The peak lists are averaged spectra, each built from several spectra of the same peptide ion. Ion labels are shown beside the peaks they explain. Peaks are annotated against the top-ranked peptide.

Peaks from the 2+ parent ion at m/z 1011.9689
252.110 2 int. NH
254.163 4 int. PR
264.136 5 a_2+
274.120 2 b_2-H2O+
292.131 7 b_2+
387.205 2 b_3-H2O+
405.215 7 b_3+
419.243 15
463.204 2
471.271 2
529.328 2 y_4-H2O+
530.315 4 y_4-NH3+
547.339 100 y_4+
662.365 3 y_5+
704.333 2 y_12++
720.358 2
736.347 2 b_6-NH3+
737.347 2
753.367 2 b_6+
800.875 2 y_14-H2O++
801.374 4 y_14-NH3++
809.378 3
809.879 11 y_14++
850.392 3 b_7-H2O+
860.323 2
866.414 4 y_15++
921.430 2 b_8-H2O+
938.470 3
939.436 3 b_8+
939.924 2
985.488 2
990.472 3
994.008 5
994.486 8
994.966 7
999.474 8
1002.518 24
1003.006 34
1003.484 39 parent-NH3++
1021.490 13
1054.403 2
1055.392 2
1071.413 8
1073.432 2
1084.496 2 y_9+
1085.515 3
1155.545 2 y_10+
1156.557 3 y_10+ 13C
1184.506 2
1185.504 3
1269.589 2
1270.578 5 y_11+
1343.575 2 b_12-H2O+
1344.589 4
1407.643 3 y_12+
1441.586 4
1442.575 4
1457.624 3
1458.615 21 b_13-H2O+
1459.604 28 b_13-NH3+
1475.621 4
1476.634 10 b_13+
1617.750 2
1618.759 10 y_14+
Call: QYLPNHN[Deamidated]AGSYDDPRFK
Confidence in the match: confident
PTMs: deamidation on N7 | Theoretical neutral mass: 2021.9232 Da | Share of listed intensity explained: 62% | From protein: Polyamine aminopropyltransferase (speE, P09158) | Protein positions: 119-135 | Protein's organism: Escherichia coli | Order taken from the database: Q1-Y2, P4-N5, G9-D12, P14-K17

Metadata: The sample comes from Escherichia coli. Method used for fragmentation: HCD.